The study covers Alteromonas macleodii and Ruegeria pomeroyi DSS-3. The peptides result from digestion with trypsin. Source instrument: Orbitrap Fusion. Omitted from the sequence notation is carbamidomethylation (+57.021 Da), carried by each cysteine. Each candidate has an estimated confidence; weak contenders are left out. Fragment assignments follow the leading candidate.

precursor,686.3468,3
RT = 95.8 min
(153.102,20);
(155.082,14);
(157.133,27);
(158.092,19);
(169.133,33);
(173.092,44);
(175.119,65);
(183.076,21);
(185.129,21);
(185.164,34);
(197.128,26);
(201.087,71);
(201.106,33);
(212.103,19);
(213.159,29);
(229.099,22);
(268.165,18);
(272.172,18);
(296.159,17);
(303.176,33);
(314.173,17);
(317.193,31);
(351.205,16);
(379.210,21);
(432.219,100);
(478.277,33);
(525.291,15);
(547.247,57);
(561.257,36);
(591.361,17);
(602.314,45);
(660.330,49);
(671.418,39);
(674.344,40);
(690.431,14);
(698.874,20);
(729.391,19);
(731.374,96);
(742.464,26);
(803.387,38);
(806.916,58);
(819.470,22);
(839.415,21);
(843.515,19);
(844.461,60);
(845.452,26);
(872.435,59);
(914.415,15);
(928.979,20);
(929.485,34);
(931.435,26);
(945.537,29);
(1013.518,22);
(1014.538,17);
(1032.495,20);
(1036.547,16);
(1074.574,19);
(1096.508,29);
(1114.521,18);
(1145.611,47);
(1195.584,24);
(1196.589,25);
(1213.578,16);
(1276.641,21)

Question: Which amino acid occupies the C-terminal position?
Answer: R (arginine).

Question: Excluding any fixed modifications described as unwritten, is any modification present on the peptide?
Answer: No reportable modification.

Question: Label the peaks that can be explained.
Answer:
mz,ion
175.119,y1 +R
303.176,y3 +GA
432.219,y4 +E
547.247,y5 +D
660.330,y6 +L
731.374,y7 +A
844.461,y8 +L
698.874,y13++
806.916,y15++ +TD
872.435,y16++ +M
928.979,y17++ +L
201.087,b2 +EA
314.173,b3 +L
1114.521,b10
1213.578,b11 +V
158.092,y1-NH3
183.076,b2-H2O
296.159,b3-H2O
1096.508,b10-H2O
1195.584,b11-H2O
173.092,a2
157.133,internal AL-CO
185.129,internal AL
185.164,internal VL-CO
213.159,internal VL
929.485,y17++ isotope
1196.589,b11-H2O isotope

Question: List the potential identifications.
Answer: EALMTDRPEAVLALDEGAR (99%)
Further peaks fit a co-eluting peptide: AGLHVLVEKPVALNAAQTQEIEDAAR (4+), giving y3 317.193, b4 379.210, b5 478.277, b6 591.361, y6 674.344, b7 690.431, y7 803.387, b8 819.470, y9 1032.495